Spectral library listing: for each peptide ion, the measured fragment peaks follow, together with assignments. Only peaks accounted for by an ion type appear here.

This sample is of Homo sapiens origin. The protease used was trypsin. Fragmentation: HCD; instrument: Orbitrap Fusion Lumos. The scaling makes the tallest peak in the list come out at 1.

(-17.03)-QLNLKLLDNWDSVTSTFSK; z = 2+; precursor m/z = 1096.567
234.145=0.17 y2
339.167=0.49 b3
381.212=0.12 y3
424.257=0.27 a4
452.251=0.48 b4
482.259=0.18 y4
563.320=0.18 b5-NH3
569.294=0.23 y5
580.342=0.17 b5
670.344=0.38 y6
693.431=0.61 b6
806.515=0.37 b7
856.442=0.59 y8
870.944=0.25 y15^2+
921.539=0.56 b8
1087.560=0.34 prec-H2O^2+
1157.554=0.18 y10
1271.591=1.00 y11
1336.685=0.29 b11
1386.617=0.90 y12
1499.702=1.00 y13
1612.788=0.68 y14
Confidence: almost certain

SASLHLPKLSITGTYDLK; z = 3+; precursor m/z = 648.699
159.077=0.17 b2
251.151=0.23 int. LH
260.197=1.00 y2
465.281=0.17 b9-H2O^2+
474.288=0.23 b9^2+
496.254=0.23 b5
565.341=0.26 b11-H2O^2+
574.345=0.20 b11^2+
609.336=0.46 b6
642.696=0.53 prec-H2O^3+
668.381=0.17 y12^2+
668.882=0.17 y12^2+ M+1
696.358=0.49 y6
724.920=0.15 y13^2+
793.452=0.41 y14^2+
797.406=0.97 y7
842.950=0.78 b16^2+
893.509=0.30 y16^2+
910.486=0.23 y8
997.524=0.62 y9
1335.754=0.24 y12
Confidence: almost certain